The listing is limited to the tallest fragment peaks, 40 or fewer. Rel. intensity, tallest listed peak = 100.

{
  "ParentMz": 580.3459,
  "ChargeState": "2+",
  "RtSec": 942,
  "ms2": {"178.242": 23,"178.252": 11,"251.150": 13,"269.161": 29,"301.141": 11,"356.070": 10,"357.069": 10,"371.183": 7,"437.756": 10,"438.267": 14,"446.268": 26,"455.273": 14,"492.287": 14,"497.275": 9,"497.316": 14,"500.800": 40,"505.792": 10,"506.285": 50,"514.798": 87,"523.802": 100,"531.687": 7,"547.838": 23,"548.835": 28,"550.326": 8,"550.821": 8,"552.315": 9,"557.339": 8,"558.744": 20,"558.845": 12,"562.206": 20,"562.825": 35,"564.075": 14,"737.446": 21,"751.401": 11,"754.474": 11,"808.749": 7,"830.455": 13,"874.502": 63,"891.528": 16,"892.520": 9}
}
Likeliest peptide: RRQSLLHHL, fairly confident
Formula: C50H86N20O12
Calculated mass: 1158.6734 Da
Intensity explained: 41%
Marked peaks: 251.150 (y2-H2O), 269.161 (y2), 437.756 (b7-NH3++), 446.268 (b7++), 505.792 (b8-H2O++), 506.285 (b8-NH3++), 514.798 (b8++), 737.446 (b6-NH3), 754.474 (b6), 830.455 (y7-NH3), 874.502 (b7-NH3), 891.528 (b7)

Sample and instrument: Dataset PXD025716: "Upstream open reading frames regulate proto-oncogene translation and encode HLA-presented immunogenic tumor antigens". Sample species: Homo sapiens. Conditions of this sample: material: CD34-enriched hematopoietic progenitor cells from mobilized blood; clinical group: benign (no hematological malignancy); extract: HLA class I peptides (W6/32 immunoaffinity); method: nano-LC-MS/MS, Orbitrap Fusion Lumos, CID, positive. No protease was added before measurement. Acquired with CID fragmentation.